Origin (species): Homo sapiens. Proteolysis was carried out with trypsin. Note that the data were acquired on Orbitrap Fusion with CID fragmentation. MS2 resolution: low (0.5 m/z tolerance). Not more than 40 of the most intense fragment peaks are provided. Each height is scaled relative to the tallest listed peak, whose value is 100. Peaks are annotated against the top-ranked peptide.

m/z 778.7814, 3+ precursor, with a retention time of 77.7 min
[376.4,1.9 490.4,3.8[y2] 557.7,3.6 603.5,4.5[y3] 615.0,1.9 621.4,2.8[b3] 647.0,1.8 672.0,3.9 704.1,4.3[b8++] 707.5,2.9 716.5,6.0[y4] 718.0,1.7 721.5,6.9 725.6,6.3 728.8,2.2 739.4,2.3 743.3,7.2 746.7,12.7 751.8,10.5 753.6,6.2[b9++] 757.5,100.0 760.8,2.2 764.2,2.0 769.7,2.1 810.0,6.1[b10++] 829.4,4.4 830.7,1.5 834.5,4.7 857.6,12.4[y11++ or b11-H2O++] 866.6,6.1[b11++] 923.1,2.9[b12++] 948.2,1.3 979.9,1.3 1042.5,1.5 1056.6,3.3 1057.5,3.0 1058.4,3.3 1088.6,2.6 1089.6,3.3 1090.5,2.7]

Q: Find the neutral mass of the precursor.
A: That works out to 2333.322 Da: (m/z − 1.00728) × 3.

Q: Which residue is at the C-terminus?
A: Lysine (K).

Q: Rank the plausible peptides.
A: (+229.16)-EM(+15.99)DANK(+229.16)ENVILINK(+229.16)
Match confidence: near certain, 99%
Alternative assignments: none